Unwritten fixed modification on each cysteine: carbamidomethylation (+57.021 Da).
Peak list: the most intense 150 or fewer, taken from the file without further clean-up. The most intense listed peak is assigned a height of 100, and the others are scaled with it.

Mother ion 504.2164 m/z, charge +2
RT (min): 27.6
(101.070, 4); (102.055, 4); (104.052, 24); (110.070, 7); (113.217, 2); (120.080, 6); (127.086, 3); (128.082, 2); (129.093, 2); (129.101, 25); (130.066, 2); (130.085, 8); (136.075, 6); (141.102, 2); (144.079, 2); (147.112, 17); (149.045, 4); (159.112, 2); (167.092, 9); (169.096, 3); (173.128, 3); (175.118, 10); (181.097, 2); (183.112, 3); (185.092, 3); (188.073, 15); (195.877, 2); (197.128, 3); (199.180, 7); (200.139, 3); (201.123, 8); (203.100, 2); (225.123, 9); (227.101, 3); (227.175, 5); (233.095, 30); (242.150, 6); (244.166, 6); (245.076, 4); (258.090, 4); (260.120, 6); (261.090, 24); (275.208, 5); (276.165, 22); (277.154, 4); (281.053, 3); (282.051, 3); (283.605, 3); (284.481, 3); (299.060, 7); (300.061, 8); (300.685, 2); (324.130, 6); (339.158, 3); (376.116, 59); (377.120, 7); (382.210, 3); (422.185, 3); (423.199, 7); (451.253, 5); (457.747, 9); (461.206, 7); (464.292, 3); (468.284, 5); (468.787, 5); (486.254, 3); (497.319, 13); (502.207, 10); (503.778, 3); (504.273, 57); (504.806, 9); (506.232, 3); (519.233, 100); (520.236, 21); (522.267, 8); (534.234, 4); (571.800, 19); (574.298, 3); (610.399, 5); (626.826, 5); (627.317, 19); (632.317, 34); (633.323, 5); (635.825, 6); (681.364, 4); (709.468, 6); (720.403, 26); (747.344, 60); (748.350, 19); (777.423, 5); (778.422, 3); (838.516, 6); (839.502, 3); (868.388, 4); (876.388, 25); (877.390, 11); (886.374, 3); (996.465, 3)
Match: MEDIPCSR
Probability: 0.99
Close rivals: none found
Modified residues: only the fixed ones | Molecular formula: C39H66N12O15S2 | Calculated monoisotopic mass: 1006.4212 Da | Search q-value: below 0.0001 | Species: Homo sapiens | Precursor neutral mass: 1006.418 Da | Residues the ladder does not order: C6-S7
Marked peaks:
y1: 175.118
y3: 422.185
y4: 519.233
y4 2+: 260.120
y5: 632.317
y6: 747.344
y7: 876.388
b2: 261.090
b3: 376.116
y4-NH3: 502.207
a2: 233.095
ED internal: 245.076
PC internal: 258.090
E immonium: 102.055
M immonium: 104.052
b3 13C: 377.120
y4 13C: 520.236
y5 13C: 633.323
y6 13C: 748.350
y7 13C: 877.390
Probable co-eluting peptide: APEVLPKPR [z=2] - b2 169.096, y4 497.319, y5 610.399, y6 709.468, y7 838.516

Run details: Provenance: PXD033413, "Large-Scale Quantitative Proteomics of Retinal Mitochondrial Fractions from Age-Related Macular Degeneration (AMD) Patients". The sample under study is from Homo sapiens. Sample details: material: retinal pigment epithelium, organelle-enriched fraction; clinical group: early AMD (Minnesota Grading System stage 2). enzyme=trypsin. Spectra from Orbitrap Fusion Lumos.